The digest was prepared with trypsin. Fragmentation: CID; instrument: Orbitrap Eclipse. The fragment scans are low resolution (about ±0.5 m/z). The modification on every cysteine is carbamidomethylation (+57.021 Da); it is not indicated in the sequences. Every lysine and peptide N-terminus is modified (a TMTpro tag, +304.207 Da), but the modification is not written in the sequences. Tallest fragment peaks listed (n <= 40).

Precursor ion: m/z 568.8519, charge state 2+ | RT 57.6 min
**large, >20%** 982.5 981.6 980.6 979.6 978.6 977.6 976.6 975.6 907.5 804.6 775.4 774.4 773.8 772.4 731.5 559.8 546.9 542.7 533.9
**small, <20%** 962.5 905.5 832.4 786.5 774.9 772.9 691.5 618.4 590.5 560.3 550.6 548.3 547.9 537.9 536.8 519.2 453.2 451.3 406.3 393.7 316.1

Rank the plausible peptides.
TIATITGR
How sure: 99%

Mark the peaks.
b1	406.3
b2	519.2
p-18^2+	559.8
b3	590.5
y6	618.4
b4	691.5
y7	731.5
b5-18	786.5
b5	804.6
b6	905.5
b7	962.5

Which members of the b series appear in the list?
b1, b2, b3, b4, b5, b6 and b7.

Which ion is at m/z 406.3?
m/z 406.3 is labelled b1, which refers to the first residue (T), charge 1+.

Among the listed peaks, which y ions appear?
y6 and y7.